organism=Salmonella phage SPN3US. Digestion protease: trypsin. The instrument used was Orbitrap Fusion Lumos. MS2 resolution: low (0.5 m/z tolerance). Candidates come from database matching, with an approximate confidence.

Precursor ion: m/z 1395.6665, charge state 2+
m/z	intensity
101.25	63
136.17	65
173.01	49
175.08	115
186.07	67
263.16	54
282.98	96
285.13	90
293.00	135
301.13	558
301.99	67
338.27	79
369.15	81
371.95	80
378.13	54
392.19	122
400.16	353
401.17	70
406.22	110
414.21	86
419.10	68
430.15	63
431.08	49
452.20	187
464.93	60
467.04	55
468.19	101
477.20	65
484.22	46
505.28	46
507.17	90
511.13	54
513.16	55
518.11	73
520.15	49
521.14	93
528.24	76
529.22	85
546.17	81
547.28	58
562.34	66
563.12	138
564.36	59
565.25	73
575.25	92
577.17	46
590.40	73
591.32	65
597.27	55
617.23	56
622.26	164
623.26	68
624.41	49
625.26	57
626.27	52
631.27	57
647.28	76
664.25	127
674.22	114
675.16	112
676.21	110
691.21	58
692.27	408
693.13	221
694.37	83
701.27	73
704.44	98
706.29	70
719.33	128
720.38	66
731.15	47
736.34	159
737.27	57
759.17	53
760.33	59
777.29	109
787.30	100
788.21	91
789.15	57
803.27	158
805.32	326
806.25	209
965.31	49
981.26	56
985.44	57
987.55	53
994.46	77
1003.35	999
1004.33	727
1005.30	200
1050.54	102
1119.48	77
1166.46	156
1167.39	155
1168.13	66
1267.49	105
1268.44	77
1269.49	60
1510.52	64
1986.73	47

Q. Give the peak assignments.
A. 136.17 [immonium Y], 173.01 [b2+], 175.08 [y1+], 282.98 [b3-H2O+], 301.13 [b3+], 338.27 [y2+], 400.16 [b4+], 401.17 [b4+ 13C], 452.20 [y3+], 546.17 [b5-NH3+], 563.12 [b5+], 565.25 [y4+], 622.26 [y5+], 623.26 [y5+ 13C], 664.25 [a6+], 674.22 [b6-H2O+], 692.27 [b6+], 693.13 [b6+ 13C], 719.33 [y6-NH3+], 720.38 [y6-NH3+ 13C], 736.34 [y6+], 737.27 [y6+ 13C], 777.29 [a7+], 787.30 [b7-H2O+], 805.32 [b7+], 806.25 [b7+ 13C], 985.44 [y9-H2O+], 1003.35 [y9+], 1004.33 [y9+ 13C], 1166.46 [y10+], 1267.49 [y11+], 1268.44 [y11+ 13C]

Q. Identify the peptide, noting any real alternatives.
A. DGQVYELPDTYIETYPGLNGLNYR - 99%

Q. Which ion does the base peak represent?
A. m/z 1003.35 corresponds to y9+, i.e. the last 9 residues (PGLNGLNYR), charge 1+.

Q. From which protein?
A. Uncharacterized protein (SPN3US_0202, G5DEU5), residues 81 to 104.